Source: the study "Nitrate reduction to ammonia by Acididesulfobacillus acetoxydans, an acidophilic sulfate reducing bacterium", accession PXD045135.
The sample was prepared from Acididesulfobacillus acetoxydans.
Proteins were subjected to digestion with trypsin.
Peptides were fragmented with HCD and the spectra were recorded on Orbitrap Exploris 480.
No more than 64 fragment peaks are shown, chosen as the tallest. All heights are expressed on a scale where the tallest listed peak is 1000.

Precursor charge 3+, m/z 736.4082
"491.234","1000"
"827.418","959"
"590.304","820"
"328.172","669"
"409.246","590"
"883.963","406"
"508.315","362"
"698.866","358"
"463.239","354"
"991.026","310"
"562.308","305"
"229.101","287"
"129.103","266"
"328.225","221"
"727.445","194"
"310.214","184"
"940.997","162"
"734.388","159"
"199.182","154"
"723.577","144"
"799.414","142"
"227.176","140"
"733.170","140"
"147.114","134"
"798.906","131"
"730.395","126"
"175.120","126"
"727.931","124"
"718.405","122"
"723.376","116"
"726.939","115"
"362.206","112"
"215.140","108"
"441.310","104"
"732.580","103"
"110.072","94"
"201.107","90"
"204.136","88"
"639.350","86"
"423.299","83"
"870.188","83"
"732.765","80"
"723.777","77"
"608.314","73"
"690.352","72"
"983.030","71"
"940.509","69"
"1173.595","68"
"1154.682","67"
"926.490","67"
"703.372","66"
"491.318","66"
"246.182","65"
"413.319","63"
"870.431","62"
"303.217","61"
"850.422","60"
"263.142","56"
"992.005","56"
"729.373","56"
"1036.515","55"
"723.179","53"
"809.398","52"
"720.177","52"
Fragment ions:
| m/z | ion |
|---|---|
| 175.12 | y1 |
| 199.18 | a2 |
| 227.18 | b2 |
| 303.22 | y2 |
| 310.21 | b3-H2O |
| 328.23 | b3 |
| 423.30 | b4-H2O |
| 441.31 | b4 |
| 690.35 | y12-NH3(2+) |
| 698.87 | y12(2+) |
| 734.39 | y13(2+) |
| 798.91 | y14(2+) |
| 799.41 | y14(2+) 13C |
| 827.42 | y15(2+) |
| 883.96 | y16(2+) |
| 940.51 | y17(2+) |
| 991.03 | y18(2+) |
Best candidate: ILTLLGEAPPEEGLADREKR (99%)
Chemical formula: C96H163N27O32
Theoretical neutral mass: 2206.1957 Da
Precursor error: +3.2 ppm
Bonds covered: 9 of 19
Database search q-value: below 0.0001
Protein's organism: Acididesulfobacillus acetoxydans